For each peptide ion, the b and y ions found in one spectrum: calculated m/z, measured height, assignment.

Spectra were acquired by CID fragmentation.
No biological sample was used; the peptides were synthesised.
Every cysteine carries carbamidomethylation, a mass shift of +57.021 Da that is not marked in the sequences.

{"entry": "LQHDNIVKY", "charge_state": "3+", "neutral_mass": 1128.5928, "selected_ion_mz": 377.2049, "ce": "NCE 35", "mz": [182.081,205.126,242.150,247.622,261.668,304.643,310.176,318.689,361.185,379.209,409.245,410.719,444.732,474.767,494.236,508.762,522.329,608.279,636.372,721.363,820.431], "intensity": [0.10,0.03,0.03,0.17,0.07,0.19,0.16,0.04,0.10,0.03,1.00,0.23,0.21,0.04,0.07,0.28,0.13,0.24,0.07,0.03,0.05], "ion": ["y1","y3(2+)","b2","b4(2+)","y4(2+)","b5(2+)","y2","y5(2+)","b6(2+)","b3","y3","b7(2+)","y7(2+)","b8(2+)","b4","y8(2+)","y4","b5","y5","b6","b7"]}

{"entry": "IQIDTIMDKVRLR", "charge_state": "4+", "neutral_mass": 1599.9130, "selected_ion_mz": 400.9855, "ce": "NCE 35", "mz": [242.150,272.190,306.517,336.237,344.211,377.894,393.751,416.236,453.931,459.271,470.261,496.617,515.813,566.337,571.309,623.850], "intensity": [0.09,0.01,0.06,0.05,0.02,0.19,0.05,0.06,1.00,0.40,0.03,0.19,0.06,0.07,0.07,0.08], "ion": ["b2","y4(2+)","y7(3+)","y5(2+)","y8(3+)","y9(3+)","y6(2+)","y10(3+)","y11(3+)","y7(2+)","b4","y12(3+)","y8(2+)","y9(2+)","b5","y10(2+)"]}

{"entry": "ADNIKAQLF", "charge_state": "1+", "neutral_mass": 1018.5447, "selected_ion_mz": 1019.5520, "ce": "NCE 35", "mz": [301.114,414.198,542.293,606.361,613.330,719.445,741.389,833.488,854.473], "intensity": [0.02,0.11,0.05,0.14,0.27,0.03,0.34,0.18,1.00], "ion": ["b3","b4","b5","y5","b6","y6","b7","y7","b8"]}

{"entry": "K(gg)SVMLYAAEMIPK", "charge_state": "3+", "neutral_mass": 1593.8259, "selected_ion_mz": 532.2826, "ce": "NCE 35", "mz": [215.126,244.166,309.170,330.177,337.189,344.689,357.250,380.207,418.720,429.246,454.239,461.739,488.290,489.758,518.281,554.279,560.286,583.801,617.333,619.799,633.335,673.370,676.851,688.370,724.867,759.407,836.433,907.471,922.470,1238.591], "intensity": [0.03,0.35,0.01,0.04,0.01,0.09,0.14,0.29,0.41,0.08,0.39,0.18,0.17,0.28,0.07,0.14,0.06,0.03,0.29,0.43,0.02,0.25,1.00,0.54,0.06,0.32,0.39,0.04,0.03,0.01], "ion": ["b3(2+)","y2","y5(2+)","b2","b5(2+)","y6(2+)","y3","y7(2+)","b6(2+)","b3","b7(2+)","y8(2+)","y4","b8(2+)","y9(2+)","b9(2+)","b4","y10(2+)","y5","b10(2+)","y11(2+)","b5","y12(2+)","y6","b12(2+)","y7","b6","b7","y8","b10"]}

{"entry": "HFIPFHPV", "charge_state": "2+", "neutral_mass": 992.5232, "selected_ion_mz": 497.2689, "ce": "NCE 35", "mz": [215.139,285.135,352.198,390.203,398.219,428.739,438.729,596.319,642.340,709.403,779.399,856.472], "intensity": [0.70,0.56,0.05,0.33,0.30,0.02,0.07,0.52,0.18,0.65,1.00,0.26], "ion": ["y2","b2","y3","b6(2+)","b3","y7(2+)","b7(2+)","y5","b5","y6","b6","y7"]}

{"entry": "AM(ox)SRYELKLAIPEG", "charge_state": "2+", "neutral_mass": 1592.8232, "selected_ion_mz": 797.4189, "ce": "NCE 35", "mz": [302.135,415.219,462.213,498.253,554.795,590.313,625.276,646.855,695.382,727.435,754.319,759.903,840.519,867.403,995.498,1108.582,1179.619,1292.703], "intensity": [0.43,0.05,0.01,0.02,0.07,0.15,0.02,0.30,0.05,0.03,0.12,0.12,0.03,0.31,0.09,0.08,0.10,1.00], "ion": ["y3","y4","b4","b8(2+)","b9(2+)","b10(2+)","b5","b11(2+)","b12(2+)","y7","b6","b13(2+)","y8","b7","b8","b9","b10","b11"]}

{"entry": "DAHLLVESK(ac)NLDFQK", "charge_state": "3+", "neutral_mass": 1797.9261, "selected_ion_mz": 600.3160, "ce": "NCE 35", "mz": [187.071,211.624,219.111,275.171,275.653,324.130,325.679,382.701,389.708,422.240,433.224,437.214,467.753,511.269,518.277,537.267,550.298,575.299,575.791,625.325,631.841,649.367,650.351,681.867,689.354,738.409,762.888,764.394,778.409,806.938,826.918,842.457,865.441,934.499,1021.531,1035.547,1149.590,1262.674], "intensity": [0.01,0.01,0.02,0.08,0.04,0.02,0.04,0.12,0.07,0.26,0.08,0.07,0.13,0.38,0.36,0.71,0.14,0.42,0.44,0.08,0.88,0.45,0.41,0.04,0.37,0.04,0.31,0.75,0.44,0.04,1.00,0.06,0.10,0.05,0.06,0.07,0.02,0.01], "ion": ["b2","y3(2+)","b4(2+)","y2","b5(2+)","b3","y5(2+)","y6(2+)","b7(2+)","y3","b8(2+)","b4","y7(2+)","y8(2+)","b9(2+)","y4","b5","b10(2+)","y9(2+)","y10(2+)","b11(2+)","b6","y5","y11(2+)","b12(2+)","y12(2+)","b13(2+)","y6","b7","y13(2+)","b14(2+)","y14(2+)","b8","y7","y8","b9","b10","b11"]}

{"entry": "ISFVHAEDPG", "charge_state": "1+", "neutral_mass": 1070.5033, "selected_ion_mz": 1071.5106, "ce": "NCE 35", "mz": [584.319,625.258,655.356,724.326,784.399,871.394,899.426,996.479], "intensity": [0.06,0.06,0.11,0.01,0.16,0.02,1.00,0.02], "ion": ["b5","y6","b6","y7","b7","y8","b8","b9"]}

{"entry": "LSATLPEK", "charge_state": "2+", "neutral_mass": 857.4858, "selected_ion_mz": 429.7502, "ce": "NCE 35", "mz": [147.113,201.123,272.160,329.692,373.208,486.292,587.340,658.377,712.388,745.409], "intensity": [0.01,0.33,0.02,0.02,0.22,0.14,0.22,1.00,0.02,0.29], "ion": ["y1","b2","b3","y6(2+)","y3","y4","y5","y6","b7","y7"]}

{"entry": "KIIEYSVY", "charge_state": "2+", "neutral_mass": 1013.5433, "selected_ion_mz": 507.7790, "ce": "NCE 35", "mz": [182.081,281.150,355.270,368.182,417.242,484.313,531.245,647.376,660.288,734.408,773.372,833.477], "intensity": [0.38,0.04,0.08,0.09,0.03,0.10,0.08,0.18,0.08,0.08,0.02,1.00], "ion": ["y1","y2","b3","y3","b7(2+)","b4","y4","b5","y5","b6","y6","b7"]}